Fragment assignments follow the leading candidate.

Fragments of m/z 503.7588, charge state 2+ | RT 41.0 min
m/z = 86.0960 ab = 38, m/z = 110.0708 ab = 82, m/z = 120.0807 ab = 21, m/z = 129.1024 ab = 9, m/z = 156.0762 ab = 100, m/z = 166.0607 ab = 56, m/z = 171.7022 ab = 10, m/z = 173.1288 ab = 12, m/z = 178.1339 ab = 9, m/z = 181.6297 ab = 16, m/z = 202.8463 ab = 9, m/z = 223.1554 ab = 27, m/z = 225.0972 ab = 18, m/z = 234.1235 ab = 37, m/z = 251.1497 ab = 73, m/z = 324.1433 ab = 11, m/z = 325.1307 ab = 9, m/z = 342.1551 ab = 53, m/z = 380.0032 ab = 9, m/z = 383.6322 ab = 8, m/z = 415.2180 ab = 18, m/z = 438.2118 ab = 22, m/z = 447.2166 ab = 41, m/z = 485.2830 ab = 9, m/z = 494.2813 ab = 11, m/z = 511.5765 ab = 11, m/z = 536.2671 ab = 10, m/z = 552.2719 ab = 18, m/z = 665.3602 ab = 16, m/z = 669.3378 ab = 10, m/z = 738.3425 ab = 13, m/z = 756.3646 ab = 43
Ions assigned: 156.0762: y1, 342.1551: y2, 669.3378: y5, 756.3646: y6, 447.2166: y7++, 251.1497: b2, 665.3602: b6, 324.1433: y2-H2O, 438.2118: y7-H2O++, 223.1554: a2, 225.0972: internal-HS, 415.2180: internal-SVLD, 86.0960: immonium L/I, 110.0708: immonium H
Potential peptides:
#1 IHSVLDWH | very high
Elemental formula: C47H67N13O12; Precursor error: -0.2 ppm; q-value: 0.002; Order taken from the database: V4-D6

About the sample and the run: Sample source (organism): Arabidopsis thaliana. Experimental condition: material: seedlings; time: 1 week old; genotype: gyf-1 complemented with pGYF1-GYF1-GFP; treatment: GFP-Trap pull-down; extract: GFP-Trap immunoprecipitate, on-bead digest. Digestion enzyme: trypsin. The spectra come from Orbitrap Eclipse, and fragmentation was by HCD.